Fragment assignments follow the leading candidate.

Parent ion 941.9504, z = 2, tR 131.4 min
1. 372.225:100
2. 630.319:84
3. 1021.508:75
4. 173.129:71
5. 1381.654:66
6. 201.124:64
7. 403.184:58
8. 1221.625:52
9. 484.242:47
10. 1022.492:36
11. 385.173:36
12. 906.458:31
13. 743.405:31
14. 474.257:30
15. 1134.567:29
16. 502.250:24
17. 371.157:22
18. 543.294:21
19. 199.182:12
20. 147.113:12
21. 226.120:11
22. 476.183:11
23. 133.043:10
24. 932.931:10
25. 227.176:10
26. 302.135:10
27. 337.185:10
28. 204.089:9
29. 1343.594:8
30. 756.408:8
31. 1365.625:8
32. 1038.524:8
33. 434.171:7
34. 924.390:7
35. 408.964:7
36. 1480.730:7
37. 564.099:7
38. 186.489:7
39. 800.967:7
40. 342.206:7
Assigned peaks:
| m/z | ion |
|---|---|
| 147.113 | y1 |
| 372.225 | y3 |
| 543.294 | y5 |
| 630.319 | y6 |
| 743.405 | y7 |
| 906.458 | y8 |
| 1021.508 | y9 |
| 1134.567 | y10 |
| 1221.625 | y11 |
| 1381.654 | y12 |
| 1480.730 | y13 |
| 201.124 | b2 |
| 403.184 | b4 |
| 502.250 | b5 |
| 385.173 | b4-H2O |
| 484.242 | b5-H2O |
| 173.129 | a2 |
| 474.257 | a5 |
| 932.931 | p-H2O++ |
| 226.120 | PQ internal |
| 302.135 | SDV internal |
| 476.183 | C(cam)SID internal |
| 133.043 | C(cam) immonium |
Possible peptides:
  SLSDVC(cam)SIDYISGNPQK [confident]
PTMs: carbamidomethylation on C6
Explained intensity: 83%
Bonds covered: 12 of 16
Protein: Tudor domain-containing protein 7 (TDRD7, Q8NHU6)
Location: 383-399
Stretches of unproven order: S1-L2, S3-D4, G13-N14, P15-Q16

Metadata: The specimen is from Homo sapiens. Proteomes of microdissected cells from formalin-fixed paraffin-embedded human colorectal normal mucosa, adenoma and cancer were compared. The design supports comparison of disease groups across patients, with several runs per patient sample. Conditions of this sample: material: colorectal tissue, microdissected cells (FFPE); clinical group: adenoma. Fragmentation: HCD.